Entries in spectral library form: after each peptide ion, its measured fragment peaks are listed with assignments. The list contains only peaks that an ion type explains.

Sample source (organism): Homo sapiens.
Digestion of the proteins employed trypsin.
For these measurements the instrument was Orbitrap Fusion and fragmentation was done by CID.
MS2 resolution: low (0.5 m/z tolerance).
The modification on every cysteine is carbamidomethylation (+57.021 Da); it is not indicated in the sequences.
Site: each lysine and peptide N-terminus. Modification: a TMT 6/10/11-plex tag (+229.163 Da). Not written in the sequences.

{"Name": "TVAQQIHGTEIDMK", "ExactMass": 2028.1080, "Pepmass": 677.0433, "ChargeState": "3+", "data": [[376.2, 229, "y1"], [430.2, 120, "b2"], [490.3, 224, "y2-NH3"], [501.2, 97, "b3"], [504.4, 550, "b7(2+)"], [507.3, 703, "y2"], [508.2, 107, "y2 13C"], [532.8, 310, "b8(2+)"], [580.3, 402, "y8(2+)"], [583.3, 310, "b9(2+)"], [622.3, 412, "y3"], [629.4, 115, "b4"], [647.8, 589, "b10(2+)"], [671.2, 1000, "precursor-H2O(3+)"], [704.5, 476, "b11(2+)"], [735.4, 325, "y4"], [736.4, 149, "y4 13C"], [757.4, 371, "b5"], [758.3, 166, "b5 13C"], [761.9, 932, "b12(2+)"], [827.4, 140, "b13(2+)"], [864.5, 259, "y5"], [870.5, 755, "b6"], [871.4, 132, "b6 13C"], [965.4, 173, "y6"], [1022.5, 751, "y7"], [1023.5, 254, "y7 13C"], [1159.5, 132, "y8"]]}
Certainty: very high

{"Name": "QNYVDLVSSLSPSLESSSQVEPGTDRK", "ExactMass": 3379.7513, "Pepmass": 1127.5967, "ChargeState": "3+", "data": [[451.9, 485, "y6(2+)"], [531.3, 161, "b7(2+)"], [532.4, 362, "y2"], [831.4, 187, "b5-H2O"], [849.4, 636, "b5"], [902.3, 611, "y6"], [973.7, 727, "y16(2+)"], [1031.4, 161, "y7"], [1061.5, 215, "b7"], [1130.5, 203, "y8"], [1161.0, 361, "y20(2+)"], [1210.2, 208, "y21(2+)"], [1218.5, 166, "b9-NH3"], [1267.1, 1000, "y22(2+)"], [1324.6, 167, "y23(2+)"], [1345.6, 276, "y10"], [1348.5, 207, "b10"], [1435.6, 367, "b11"], [1512.7, 610, "y26(2+)"], [1714.9, 199, "b14-H2O"], [1945.9, 174, "y16"]]}
Certainty: very high

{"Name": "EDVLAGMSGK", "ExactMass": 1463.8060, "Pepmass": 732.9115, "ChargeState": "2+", "data": [[359.2, 134, "b1"], [376.3, 146, "y1"], [433.3, 105, "y2"], [474.2, 1000, "b2"], [475.2, 88, "b2 13C"], [520.3, 336, "y3"], [573.2, 378, "b3"], [651.3, 139, "y4"], [686.3, 594, "b4"], [687.4, 57, "b4 13C"], [708.3, 622, "y5"], [709.3, 139, "y5 13C"], [724.1, 387, "precursor-H2O(2+)"], [757.3, 423, "b5"], [758.4, 110, "b5 13C"], [779.4, 513, "y6"], [780.4, 81, "y6 13C"], [814.4, 205, "b6"], [892.5, 407, "y7"], [945.4, 191, "b7"], [991.5, 711, "y8"], [992.5, 98, "y8 13C"], [1032.4, 151, "b8"], [1106.6, 242, "y9"], [1107.5, 102, "y9 13C"]]}
Certainty: very high

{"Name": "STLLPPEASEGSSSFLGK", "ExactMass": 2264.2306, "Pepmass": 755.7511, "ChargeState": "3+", "data": [[376.2, 113, "y1"], [433.3, 708, "y2"], [434.1, 86, "y2 13C"], [546.3, 214, "y3"], [644.4, 618, "b4"], [645.3, 121, "b4 13C"], [656.3, 35, "b11(2+)"], [693.4, 113, "y4"], [734.2, 154, "b13-H2O(2+)"], [741.5, 44, "b5"], [743.7, 275, "b13(2+)"], [777.8, 170, "b14-H2O(2+)"], [780.5, 49, "y5"], [781.5, 29, "y5 13C"], [811.5, 48, "y14(2+)"], [851.6, 543, "b15-H2O(2+)"], [860.5, 137, "b15(2+)"], [867.4, 55, "y6"], [917.1, 1000, "b16(2+)"], [945.6, 106, "b17(2+)"], [967.6, 47, "b7"], [1011.5, 38, "y8"], [1254.6, 38, "b10"]]}
Certainty: very high